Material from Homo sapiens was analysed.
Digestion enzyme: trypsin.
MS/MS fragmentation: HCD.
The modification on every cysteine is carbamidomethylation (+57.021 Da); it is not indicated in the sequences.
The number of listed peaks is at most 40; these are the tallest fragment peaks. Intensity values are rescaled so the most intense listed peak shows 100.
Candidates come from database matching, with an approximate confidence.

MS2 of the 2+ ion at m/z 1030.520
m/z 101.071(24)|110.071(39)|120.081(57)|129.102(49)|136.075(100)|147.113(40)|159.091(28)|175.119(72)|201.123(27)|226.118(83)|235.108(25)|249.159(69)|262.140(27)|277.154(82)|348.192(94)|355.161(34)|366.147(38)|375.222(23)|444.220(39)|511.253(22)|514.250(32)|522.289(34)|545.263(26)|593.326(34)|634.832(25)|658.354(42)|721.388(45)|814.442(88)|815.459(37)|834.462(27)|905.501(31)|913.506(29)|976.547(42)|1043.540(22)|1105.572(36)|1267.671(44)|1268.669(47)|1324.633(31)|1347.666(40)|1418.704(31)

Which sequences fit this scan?
* YIAYMANQEAAIQAFLDK [90%]

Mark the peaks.
147.113 -> y1 +K | 262.140 -> y2 +D | 375.222 -> y3 +L | 522.289 -> y4 +F | 593.326 -> y5 +A | 721.388 -> y6 +Q | 834.462 -> y7 +I | 905.501 -> y8 +A | 976.547 -> y9 +A | 1105.572 -> y10 +E | 1347.666 -> y12 +NQ | 1418.704 -> y13 +A | 277.154 -> b2 +YI | 348.192 -> b3 +A | 511.253 -> b4 +Y | 129.102 -> y1-18 | 249.159 -> a2 | 235.108 -> internal AY | 366.147 -> internal AYM | 101.071 -> Q immonium | 120.081 -> F immonium | 136.075 -> Y immonium

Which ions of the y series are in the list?
y1, y2, y3, y4, y5, y6, y7, y8, y9, y10, y12 and y13.